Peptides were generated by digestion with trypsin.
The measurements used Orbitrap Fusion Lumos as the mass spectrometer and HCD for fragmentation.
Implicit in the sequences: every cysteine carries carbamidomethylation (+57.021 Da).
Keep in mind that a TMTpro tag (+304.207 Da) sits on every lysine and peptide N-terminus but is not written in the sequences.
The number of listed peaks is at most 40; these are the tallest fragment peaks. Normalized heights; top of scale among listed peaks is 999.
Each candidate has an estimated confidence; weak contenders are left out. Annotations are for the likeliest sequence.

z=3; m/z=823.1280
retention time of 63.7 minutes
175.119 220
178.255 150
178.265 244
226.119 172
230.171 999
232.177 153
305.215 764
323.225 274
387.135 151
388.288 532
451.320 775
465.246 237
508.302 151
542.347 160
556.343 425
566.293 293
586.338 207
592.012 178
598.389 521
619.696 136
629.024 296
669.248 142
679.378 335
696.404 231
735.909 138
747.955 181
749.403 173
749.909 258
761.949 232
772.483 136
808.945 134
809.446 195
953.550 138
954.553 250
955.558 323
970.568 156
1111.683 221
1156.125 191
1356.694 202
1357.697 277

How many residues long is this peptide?
Its length is 12 residues.

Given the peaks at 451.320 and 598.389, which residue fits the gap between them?
With a residue mass of 147.068, phenylalanine (F) matches the gap of 147.069.

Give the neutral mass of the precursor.
2466.362 Da, from (m/z − 1.00728) × 3.

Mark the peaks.
305.215 whole tag, 387.135 PCE internal, 451.320 y1, 465.246 b1, 556.343 b4++, 566.293 b2, 598.389 y2, 679.378 b3, 749.403 b7++, 749.909 b7++ M+1, 953.550 y5-NH3, 970.568 y5, 1111.683 b4, 1356.694 y8, 1357.697 y8 M+1

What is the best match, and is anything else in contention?
CTLKPCEFPQFK [0.99]

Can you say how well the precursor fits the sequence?
+1.5 ppm, based on a calculated m/z of 823.1268.